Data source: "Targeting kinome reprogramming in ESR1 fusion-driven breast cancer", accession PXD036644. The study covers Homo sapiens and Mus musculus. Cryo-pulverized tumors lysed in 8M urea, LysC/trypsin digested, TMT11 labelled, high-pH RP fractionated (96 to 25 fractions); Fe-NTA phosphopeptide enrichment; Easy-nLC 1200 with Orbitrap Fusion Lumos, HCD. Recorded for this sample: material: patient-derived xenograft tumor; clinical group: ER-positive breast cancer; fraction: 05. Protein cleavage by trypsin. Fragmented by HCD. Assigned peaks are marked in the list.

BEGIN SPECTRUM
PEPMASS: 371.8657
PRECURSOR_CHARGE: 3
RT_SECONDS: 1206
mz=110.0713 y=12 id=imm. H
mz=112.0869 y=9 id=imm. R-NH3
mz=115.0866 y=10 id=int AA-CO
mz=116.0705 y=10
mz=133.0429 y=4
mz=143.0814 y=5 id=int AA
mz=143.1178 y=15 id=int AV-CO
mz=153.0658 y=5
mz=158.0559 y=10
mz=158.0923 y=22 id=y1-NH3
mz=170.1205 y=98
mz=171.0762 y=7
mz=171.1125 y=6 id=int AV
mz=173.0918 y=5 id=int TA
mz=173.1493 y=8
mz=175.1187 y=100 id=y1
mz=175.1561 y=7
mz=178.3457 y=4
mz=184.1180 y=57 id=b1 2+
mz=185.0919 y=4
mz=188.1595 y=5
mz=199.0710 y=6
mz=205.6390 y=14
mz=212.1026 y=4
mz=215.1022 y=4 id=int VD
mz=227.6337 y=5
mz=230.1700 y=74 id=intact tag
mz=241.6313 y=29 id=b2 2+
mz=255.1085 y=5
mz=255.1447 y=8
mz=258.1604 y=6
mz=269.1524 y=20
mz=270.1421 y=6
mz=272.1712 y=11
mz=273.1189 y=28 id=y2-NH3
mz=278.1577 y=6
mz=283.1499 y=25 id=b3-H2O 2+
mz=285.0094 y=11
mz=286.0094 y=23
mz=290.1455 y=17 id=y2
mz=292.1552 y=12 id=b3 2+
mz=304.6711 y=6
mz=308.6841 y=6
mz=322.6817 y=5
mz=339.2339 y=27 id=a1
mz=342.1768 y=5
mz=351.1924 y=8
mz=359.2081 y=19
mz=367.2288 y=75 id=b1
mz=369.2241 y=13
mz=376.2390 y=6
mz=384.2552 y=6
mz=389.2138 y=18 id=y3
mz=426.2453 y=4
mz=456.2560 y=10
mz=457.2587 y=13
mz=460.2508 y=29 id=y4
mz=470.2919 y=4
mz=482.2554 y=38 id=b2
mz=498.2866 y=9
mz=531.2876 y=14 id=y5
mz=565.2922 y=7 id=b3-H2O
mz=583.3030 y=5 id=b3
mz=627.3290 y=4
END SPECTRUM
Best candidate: [+229.1629]-HDTAAVDR (confidence 99%)
PTMs: a TMT 6/10/11-plex tag on the N-terminus | Cleavages seen: 7 of 7 | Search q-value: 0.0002 | Organism: Homo sapiens